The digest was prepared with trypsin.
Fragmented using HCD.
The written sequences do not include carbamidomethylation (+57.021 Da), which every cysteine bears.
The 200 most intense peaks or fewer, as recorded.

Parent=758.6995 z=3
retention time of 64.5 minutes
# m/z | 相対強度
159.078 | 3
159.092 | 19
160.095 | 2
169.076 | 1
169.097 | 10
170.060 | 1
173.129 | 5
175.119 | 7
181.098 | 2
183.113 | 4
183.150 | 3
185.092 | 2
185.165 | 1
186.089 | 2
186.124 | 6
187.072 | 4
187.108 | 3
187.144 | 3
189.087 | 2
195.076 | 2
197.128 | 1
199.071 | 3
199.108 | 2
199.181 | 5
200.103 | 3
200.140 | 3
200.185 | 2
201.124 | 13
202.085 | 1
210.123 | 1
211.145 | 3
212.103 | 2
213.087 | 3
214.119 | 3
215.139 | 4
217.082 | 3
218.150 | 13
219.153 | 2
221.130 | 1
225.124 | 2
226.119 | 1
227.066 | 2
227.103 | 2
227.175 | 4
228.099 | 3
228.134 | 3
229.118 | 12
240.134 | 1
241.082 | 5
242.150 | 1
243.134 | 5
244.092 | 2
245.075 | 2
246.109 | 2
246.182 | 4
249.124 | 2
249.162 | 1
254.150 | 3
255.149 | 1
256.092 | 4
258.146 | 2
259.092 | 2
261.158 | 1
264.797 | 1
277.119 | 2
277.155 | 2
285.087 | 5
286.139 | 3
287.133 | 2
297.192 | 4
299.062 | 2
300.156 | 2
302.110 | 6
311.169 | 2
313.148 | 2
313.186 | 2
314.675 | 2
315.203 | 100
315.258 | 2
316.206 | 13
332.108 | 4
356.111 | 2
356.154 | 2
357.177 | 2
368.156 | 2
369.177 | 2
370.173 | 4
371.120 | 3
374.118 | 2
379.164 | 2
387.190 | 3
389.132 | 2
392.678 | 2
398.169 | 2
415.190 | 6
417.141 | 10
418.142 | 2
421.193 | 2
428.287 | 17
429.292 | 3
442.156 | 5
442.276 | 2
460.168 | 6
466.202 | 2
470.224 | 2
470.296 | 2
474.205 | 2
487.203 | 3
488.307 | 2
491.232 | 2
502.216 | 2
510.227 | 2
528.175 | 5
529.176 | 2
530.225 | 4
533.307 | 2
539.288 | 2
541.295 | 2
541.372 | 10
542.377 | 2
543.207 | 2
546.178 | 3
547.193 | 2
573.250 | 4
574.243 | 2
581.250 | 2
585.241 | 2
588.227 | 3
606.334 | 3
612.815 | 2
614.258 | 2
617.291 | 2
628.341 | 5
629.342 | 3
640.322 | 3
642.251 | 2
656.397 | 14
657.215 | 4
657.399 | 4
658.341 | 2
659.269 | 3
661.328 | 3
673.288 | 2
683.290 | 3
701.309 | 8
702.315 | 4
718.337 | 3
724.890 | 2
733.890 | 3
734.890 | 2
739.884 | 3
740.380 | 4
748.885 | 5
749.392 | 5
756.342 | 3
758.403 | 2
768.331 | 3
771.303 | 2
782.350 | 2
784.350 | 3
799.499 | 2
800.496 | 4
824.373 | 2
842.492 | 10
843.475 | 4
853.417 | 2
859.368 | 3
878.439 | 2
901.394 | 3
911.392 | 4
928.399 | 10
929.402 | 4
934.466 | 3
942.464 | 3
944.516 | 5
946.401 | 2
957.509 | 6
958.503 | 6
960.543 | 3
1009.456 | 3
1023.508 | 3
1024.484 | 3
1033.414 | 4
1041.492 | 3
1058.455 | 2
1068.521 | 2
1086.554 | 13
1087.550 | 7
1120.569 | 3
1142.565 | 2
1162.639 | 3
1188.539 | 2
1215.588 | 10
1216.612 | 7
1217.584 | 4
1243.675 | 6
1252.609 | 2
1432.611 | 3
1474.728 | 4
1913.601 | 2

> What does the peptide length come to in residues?
It has 21 residues.

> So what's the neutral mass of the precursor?
Taking the proton mass 1.00728 off the m/z and then multiplying by 3 gives 2273.077 Da.

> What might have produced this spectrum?
  IDGESAQTGSLEEDWDLLPAK (prob. 99%)

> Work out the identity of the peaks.
159.078,internal SA
159.092,Imm-W
160.095,Imm-W M+1
169.097,internal PA
183.150,internal LP-CO
187.072,internal GE
189.087,internal ES-CO
199.071,internal ES-H2O
199.181,internal LL-CO
200.103,internal AQ
200.140,y2-H2O
200.185,internal LL-CO M+1
201.124,a2
211.145,internal LP
215.139,internal LE-CO
217.082,internal ES
218.150,y2
219.153,y2 M+1
225.124,internal LE-H2O
227.175,internal LL
228.099,internal TGS-H2O
229.118,b2
241.082,internal EE-H2O
243.134,internal LE
246.109,internal TGS
258.146,a3
259.092,internal EE
286.139,b3
287.133,internal SAQ
297.192,y3-H2O
315.203,y3
316.206,y3 M+1
356.111,internal EED-H2O
374.118,internal EED
387.190,internal GSLE
389.132,internal DGES
417.141,internal DWD
418.142,internal DWD M+1
428.287,y4
429.292,y4 M+1
487.203,internal LEED
502.216,b5
530.225,internal DWDL
541.372,y5
542.377,y5 M+1
573.250,b6
656.397,y6
657.399,y6 M+1
701.309,b7
702.315,b7 M+1
784.350,b8-H2O
928.399,b10-H2O
929.402,b10-H2O M+1
957.509,y8
1041.492,b11-H2O
1086.554,y9
1087.550,y9 M+1
1188.539,b12
1215.588,y10
1432.611,b14

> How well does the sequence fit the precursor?
The m/z should be 758.6973 in theory, so the error is +3.0 ppm.

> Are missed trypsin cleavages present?
No missed cleavages.